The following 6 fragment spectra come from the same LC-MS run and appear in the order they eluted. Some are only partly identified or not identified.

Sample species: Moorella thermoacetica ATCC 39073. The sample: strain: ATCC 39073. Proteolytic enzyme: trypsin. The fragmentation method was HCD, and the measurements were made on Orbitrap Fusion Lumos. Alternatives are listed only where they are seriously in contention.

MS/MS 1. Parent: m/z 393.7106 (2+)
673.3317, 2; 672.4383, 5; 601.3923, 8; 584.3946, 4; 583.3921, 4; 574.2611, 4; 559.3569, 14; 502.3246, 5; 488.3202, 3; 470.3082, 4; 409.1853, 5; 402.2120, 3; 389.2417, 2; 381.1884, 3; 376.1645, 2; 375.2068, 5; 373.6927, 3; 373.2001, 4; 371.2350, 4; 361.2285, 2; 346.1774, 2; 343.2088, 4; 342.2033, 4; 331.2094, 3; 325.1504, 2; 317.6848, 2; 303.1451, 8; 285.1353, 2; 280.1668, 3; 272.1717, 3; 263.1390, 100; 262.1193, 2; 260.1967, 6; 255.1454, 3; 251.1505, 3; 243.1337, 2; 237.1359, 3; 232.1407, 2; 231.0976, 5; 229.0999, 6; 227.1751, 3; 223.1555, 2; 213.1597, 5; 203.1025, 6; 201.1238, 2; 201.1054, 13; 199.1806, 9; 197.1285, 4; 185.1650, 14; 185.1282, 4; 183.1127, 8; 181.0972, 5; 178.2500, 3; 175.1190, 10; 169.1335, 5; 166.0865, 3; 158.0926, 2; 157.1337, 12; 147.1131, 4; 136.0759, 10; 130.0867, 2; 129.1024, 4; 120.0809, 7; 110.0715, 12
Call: LVGDVHF
Reliability: 75%
Fragment matches: imm(H) at 110.0715, imm(F) at 120.0809, y1 at 166.0865, a2 at 185.1650, b2 at 213.1597, y2-H2O at 285.1353, y2 at 303.1451, y3 at 402.2120, y5 at 574.2611, y6 at 673.3317

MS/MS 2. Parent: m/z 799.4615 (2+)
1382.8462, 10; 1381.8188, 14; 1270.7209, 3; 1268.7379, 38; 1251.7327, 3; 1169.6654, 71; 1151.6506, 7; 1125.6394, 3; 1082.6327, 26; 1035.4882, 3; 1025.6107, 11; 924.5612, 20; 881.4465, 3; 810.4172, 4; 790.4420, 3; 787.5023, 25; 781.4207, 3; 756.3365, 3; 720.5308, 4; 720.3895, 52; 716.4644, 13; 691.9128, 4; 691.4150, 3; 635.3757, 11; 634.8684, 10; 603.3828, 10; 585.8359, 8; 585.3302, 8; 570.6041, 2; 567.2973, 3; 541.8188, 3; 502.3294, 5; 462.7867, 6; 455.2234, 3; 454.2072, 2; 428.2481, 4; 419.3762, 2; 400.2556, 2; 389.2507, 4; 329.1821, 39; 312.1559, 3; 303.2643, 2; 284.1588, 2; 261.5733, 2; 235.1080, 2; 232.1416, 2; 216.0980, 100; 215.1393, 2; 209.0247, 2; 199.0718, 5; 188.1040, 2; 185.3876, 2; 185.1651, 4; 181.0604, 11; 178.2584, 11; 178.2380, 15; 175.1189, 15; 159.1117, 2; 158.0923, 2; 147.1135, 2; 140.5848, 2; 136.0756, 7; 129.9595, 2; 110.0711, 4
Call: SQIVSGTHALTLTLR with an M+1 precursor
Reliability: 99%
Explained intensity: 75% | Backbone bonds with an ion: 12 of 14 | Residues whose order the peaks leave open: S1-Q2, T13-L14
Fragment matches: imm(H) at 110.0711, y1-NH3 at 158.0923, y1 at 175.1189, a2 at 188.1040, b2-NH3 at 199.0718, internal LT at 215.1393, b2 at 216.0980, b3-NH3 at 312.1559, b3 at 329.1821, y3 at 389.2507, a4 at 400.2556, b4 at 428.2481, y8++ at 462.7867, y4 at 502.3294, y10++ at 541.8188, y11++ at 585.3302, y11++ iso1 at 585.8359, y5 at 603.3828, y12++ at 634.8684, y12++ iso1 at 635.3757, y13++ at 691.4150, y13++ iso1 at 691.9128, y6 at 716.4644, y7 at 787.5023, precursor-NH3++ at 790.4420, b8 at 810.4172, b9 at 881.4465, y8 at 924.5612, y9 at 1025.6107, y10 at 1082.6327, y11-H2O at 1151.6506, y11 at 1169.6654, y12 at 1268.7379, y13 at 1381.8188

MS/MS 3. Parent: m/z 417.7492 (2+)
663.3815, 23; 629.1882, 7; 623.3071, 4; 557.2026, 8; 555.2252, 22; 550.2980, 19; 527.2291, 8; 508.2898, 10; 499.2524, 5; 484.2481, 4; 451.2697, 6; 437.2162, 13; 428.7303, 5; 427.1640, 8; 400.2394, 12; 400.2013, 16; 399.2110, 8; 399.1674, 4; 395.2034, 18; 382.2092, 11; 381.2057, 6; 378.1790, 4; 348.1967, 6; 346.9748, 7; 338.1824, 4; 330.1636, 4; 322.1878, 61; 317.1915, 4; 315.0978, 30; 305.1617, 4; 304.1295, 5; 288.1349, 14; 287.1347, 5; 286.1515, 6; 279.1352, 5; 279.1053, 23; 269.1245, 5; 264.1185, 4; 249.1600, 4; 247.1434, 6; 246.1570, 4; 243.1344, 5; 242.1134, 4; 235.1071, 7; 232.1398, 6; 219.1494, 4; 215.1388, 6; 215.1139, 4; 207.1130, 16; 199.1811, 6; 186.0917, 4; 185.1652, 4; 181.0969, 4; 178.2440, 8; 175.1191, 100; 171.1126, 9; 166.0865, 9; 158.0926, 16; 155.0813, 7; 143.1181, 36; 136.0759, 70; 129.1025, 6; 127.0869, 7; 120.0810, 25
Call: GIILDFR with an M+1 precursor
Reliability: 98%
Explained intensity: 39% | Backbone bonds with an ion: 5 of 6 | Residues whose order the peaks leave open: G1-I2
Fragment matches: imm(F) at 120.0810, a2 at 143.1181, y1-NH3 at 158.0926, b2 at 171.1126, y1 at 175.1191, y2-NH3 at 305.1617, y2 at 322.1878, y3 at 437.2162, y4 at 550.2980, y5 at 663.3815

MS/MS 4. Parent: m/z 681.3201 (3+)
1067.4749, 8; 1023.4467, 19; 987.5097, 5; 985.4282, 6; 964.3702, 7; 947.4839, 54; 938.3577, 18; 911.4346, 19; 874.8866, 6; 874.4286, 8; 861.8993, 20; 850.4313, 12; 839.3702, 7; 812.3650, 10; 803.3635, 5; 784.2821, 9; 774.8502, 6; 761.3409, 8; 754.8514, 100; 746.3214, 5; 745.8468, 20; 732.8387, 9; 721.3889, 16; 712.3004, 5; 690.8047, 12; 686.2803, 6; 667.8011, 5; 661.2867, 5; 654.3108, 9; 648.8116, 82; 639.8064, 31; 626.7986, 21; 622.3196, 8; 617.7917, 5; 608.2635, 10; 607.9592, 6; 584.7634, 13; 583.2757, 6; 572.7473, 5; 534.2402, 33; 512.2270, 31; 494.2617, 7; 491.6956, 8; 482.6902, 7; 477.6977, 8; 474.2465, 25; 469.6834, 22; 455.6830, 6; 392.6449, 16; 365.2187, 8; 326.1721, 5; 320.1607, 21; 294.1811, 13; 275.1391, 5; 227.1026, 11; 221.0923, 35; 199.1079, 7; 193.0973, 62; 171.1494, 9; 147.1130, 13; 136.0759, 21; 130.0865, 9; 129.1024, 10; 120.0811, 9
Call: GYVVDPDPTIPEVQEAFK plus a calcium ion in place of two protons (+37.947 Da), site not determined
Reliability: 90%
Fragment matches: imm(F) at 120.0811, y1-H2O at 129.1024, y1-NH3 at 130.0865, imm(Y) at 136.0759, y1 at 147.1130, a2 at 193.0973, internal PT at 199.1079, b2 at 221.0923, internal PE at 227.1026, y2 at 294.1811, b3 at 320.1607, internal PEV at 326.1721, y3 at 365.2187, y8++ at 474.2465, y4 at 494.2617, internal PEVQE at 583.2757, y16+++ at 607.9592, y5 at 622.3196, internal PEVQEA at 654.3108, y6 at 721.3889, y13-H2O++ at 745.8468, y13++ at 754.8514, b7 at 784.2821, y14-H2O++ at 803.3635, y14++ at 812.3650, y7 at 850.4313, y15++ at 861.8993, y16++ at 911.4346, y8 at 947.4839, b9-H2O at 964.3702

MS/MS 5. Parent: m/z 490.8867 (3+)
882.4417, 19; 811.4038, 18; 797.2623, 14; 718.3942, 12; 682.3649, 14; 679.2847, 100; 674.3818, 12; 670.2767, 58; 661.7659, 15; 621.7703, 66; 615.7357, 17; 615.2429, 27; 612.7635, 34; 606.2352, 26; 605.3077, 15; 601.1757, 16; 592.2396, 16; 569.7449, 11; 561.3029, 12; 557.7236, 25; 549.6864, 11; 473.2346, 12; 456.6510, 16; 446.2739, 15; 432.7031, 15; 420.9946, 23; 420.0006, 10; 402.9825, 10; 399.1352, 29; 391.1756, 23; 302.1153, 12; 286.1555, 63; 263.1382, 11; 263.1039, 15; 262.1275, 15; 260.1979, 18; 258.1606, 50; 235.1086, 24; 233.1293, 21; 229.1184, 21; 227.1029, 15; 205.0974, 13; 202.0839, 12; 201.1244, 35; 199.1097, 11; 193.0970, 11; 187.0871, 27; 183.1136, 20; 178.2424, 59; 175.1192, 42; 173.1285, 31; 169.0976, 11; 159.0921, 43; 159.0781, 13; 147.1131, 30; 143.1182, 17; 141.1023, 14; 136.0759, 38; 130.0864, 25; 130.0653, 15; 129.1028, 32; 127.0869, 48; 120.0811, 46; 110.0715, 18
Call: LDSNVDDLDWLK and a calcium ion in place of two protons (+37.947 Da), position not fixed by the fragments
Reliability: 90%
Fragment matches: y1-H2O at 129.1028, y1-NH3 at 130.0864, y1 at 147.1131, imm(W) at 159.0921, a2 at 201.1244, b2 at 229.1184, y2 at 260.1979, y3 at 446.2739, y4 at 561.3029, y9-NH3++ at 569.7449, y10-H2O++ at 612.7635, y10++ at 621.7703, y11-H2O++ at 670.2767, y5 at 674.3818, y11++ at 679.2847, b7 at 797.2623

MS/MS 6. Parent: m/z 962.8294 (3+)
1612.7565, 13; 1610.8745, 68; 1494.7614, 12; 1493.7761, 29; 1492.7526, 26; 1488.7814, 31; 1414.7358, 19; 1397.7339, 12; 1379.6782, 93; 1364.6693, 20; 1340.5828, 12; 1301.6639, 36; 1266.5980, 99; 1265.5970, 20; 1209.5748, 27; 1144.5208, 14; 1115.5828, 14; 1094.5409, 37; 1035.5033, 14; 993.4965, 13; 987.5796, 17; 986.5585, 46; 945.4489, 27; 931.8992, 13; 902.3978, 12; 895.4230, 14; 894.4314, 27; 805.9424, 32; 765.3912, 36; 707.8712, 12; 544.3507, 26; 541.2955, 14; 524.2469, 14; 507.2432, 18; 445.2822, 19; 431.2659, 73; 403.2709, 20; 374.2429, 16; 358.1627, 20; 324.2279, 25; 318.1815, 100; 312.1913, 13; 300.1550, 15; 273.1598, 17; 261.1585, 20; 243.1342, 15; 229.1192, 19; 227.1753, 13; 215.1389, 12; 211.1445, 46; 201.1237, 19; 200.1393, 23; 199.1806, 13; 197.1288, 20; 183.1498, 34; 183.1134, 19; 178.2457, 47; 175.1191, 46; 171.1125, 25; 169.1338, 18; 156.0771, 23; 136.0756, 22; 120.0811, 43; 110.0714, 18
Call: QVDSFEVDLEIPVLGEEPFHAVFIR with an M+1 precursor
Reliability: 90%
Explained intensity: 35% | Backbone bonds with an ion: 6 of 24 | Residues whose order the peaks leave open: Q1-I11, P12-V13, G15-E16, P18-I24
Fragment matches: imm(H) at 110.0714, imm(F) at 120.0811, y1 at 175.1191, a2 at 200.1393, internal LGE at 300.1550, internal AVF at 318.1815, internal DLE at 358.1627, internal AVFI at 431.2659, y12++ at 707.8712, y14++ at 805.9424, b8-H2O at 902.3978, y8 at 986.5585, y9 at 1115.5828, b10-H2O at 1144.5208, y11 at 1301.6639, y12-NH3 at 1397.7339, y12 at 1414.7358, y14 at 1610.8745